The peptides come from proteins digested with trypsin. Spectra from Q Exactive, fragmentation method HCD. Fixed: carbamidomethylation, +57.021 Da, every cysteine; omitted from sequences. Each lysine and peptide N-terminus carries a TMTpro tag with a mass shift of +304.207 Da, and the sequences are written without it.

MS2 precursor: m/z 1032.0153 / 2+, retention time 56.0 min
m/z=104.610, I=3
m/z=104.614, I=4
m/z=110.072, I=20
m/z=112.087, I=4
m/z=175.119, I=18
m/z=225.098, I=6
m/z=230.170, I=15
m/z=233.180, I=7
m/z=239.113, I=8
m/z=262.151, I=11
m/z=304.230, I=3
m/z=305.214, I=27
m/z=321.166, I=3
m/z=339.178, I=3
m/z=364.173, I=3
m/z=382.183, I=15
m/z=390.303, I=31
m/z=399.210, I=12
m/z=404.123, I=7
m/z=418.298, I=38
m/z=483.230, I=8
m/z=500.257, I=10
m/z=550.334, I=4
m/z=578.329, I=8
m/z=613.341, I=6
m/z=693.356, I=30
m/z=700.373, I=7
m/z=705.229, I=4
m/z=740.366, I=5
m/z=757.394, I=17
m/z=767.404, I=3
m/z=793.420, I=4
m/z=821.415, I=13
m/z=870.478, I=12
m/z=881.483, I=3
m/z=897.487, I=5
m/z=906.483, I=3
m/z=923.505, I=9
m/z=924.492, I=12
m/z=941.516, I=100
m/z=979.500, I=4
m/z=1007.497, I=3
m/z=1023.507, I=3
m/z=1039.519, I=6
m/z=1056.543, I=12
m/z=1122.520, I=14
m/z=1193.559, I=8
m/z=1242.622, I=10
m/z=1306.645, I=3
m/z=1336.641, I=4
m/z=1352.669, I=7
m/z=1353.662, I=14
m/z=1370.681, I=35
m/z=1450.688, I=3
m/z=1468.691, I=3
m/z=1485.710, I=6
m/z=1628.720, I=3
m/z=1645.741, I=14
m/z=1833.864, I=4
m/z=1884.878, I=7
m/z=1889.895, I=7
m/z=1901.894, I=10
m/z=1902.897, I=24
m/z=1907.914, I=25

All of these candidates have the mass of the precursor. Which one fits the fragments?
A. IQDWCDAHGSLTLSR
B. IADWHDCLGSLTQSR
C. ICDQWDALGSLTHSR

Choose C, ICDQWDALGSLTHSR. How many b and y ions match? 10 for A, 4 for B and 23 for C.

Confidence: 99%
Fragment assignments: 110.072 Imm-H | 112.087 Imm-R-NH3 | 175.119 y(1) | 225.098 HS internal | 239.113 TH internal | 262.151 y(2) | 305.214 intact tag | 382.183 y(3)-NH3 | 390.303 a(1) | 399.210 y(3) | 404.123 CDQ internal | 418.298 b(1) | 483.230 y(4)-NH3 | 500.257 y(4) | 550.334 a(2) | 578.329 b(2) | 613.341 y(5) | 693.356 b(3) | 700.373 y(6) | 740.366 y(7)-NH3 | 757.394 y(7) | 793.420 a(4) | 821.415 b(4) | 870.478 y(8) | 923.505 y(9)-H2O | 924.492 y(9)-NH3 | 941.516 y(9) | 979.500 a(5) | 1007.497 b(5) | 1023.507 parent-NH3++ | 1039.519 y(10)-NH3 | 1056.543 y(10) | 1122.520 b(6) | 1193.559 b(7) | 1242.622 y(11) | 1306.645 b(8) | 1352.669 y(12)-H2O | 1353.662 y(12)-NH3 | 1370.681 y(12) | 1450.688 b(10) | 1468.691 y(13)-NH3 | 1485.710 y(13) | 1628.720 y(14)-NH3 | 1645.741 y(14)